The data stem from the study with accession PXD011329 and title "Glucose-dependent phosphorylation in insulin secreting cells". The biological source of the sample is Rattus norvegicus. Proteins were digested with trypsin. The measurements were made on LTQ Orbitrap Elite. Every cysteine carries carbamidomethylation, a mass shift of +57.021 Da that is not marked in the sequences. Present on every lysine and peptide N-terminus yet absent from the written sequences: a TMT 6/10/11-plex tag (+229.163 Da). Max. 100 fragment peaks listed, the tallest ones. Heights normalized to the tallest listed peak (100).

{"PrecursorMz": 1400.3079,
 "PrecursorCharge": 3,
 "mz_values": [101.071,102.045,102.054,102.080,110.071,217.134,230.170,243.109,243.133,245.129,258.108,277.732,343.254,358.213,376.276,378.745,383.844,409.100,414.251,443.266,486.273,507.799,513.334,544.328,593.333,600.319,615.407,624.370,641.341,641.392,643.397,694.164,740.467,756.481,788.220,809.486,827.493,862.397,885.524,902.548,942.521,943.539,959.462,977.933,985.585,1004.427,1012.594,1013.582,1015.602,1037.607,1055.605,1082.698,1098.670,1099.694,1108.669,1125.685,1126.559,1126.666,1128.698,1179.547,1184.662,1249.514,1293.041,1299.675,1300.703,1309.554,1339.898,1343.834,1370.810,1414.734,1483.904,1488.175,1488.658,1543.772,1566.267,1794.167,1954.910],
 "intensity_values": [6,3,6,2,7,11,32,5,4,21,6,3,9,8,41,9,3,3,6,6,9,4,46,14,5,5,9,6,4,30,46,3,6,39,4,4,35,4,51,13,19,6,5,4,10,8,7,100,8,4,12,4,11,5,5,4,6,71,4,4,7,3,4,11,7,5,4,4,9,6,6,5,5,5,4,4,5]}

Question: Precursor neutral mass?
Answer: 4197.902 Da, where the mass equals 3 times (m/z − 1.00728).

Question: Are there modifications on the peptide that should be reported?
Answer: Yes. To report: phosphorylation on S20.

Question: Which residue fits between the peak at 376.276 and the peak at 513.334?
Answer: The residue matching the gap of 137.058 is histidine (H), residue mass 137.059.

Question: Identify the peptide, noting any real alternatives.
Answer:
1. LGGSVLEQIPFLQNCEDEDS(ph)DEDDELDSVQHK - confident, 99%

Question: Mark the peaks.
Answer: 1013.582 b8; 1126.666 b9; 885.524 b7; 513.334 y2; 643.397 b5; 376.276 y1; 756.481 b6; 827.493 y5; 230.170 whole tag; 641.392 y3; 245.129 int PF; 942.521 y6; 544.328 b4; 1055.605 y7; 217.134 int PF-28; 1299.675 y9; 1098.670 a9; 985.585 a8; 486.273 int QIPF; 343.254 b1; 358.213 int IPF; 110.071 imm(H); 101.071 imm(Q); 258.108 int EQ; 740.467 y4; 102.054 imm(E); 624.370 y3-17; 414.251 y5^2; 243.109 int QN; 809.486 y5-18; 243.133 int LE; 641.341 y9-18^2

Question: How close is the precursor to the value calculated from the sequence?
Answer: Expected m/z 1400.3066; deviation +0.9 ppm.

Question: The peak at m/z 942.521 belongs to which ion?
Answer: m/z: 942.521 | Ion: y6 | Description: the last 6 residues (DSVQHK), charge 1+